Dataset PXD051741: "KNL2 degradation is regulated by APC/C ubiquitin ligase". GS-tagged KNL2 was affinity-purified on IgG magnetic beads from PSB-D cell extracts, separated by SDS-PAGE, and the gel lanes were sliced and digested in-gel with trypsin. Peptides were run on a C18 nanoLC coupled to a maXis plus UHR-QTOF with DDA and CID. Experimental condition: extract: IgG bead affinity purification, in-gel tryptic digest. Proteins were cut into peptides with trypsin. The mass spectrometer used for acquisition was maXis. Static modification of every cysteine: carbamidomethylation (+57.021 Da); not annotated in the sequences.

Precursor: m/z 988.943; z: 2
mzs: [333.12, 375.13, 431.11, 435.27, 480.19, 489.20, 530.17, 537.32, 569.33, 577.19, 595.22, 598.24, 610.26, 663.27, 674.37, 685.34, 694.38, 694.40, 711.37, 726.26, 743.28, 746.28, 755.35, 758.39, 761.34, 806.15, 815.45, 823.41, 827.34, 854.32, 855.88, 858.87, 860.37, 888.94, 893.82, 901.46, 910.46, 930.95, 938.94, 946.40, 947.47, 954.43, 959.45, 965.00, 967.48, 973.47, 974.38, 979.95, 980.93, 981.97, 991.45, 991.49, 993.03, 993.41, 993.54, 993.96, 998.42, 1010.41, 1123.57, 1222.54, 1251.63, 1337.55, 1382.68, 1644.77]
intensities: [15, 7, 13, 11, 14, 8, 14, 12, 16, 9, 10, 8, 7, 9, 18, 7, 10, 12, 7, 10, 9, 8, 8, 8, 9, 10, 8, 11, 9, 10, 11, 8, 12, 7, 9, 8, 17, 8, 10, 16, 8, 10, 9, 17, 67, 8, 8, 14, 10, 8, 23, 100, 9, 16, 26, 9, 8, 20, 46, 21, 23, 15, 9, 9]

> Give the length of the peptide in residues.
18 residues long.

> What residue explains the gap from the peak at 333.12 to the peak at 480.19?
Delta = 147.07; match: phenylalanine (F) (residue mass 147.07).

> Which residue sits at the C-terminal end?
R, arginine.

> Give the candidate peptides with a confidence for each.
GQM[+15.9949]FDMQGVGSEGTTFLR (near certain)

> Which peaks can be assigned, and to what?
y3 435.27
y8 910.46
y9 967.48
y11 1123.57
y12 1251.63
y13 1382.68
y15 1644.77
b3 333.12
b4 480.19
b5 595.22
b6 726.26
b7 854.32
b9 1010.41
DMQ internal 375.13

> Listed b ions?
b3, b4, b5, b6, b7 and b9.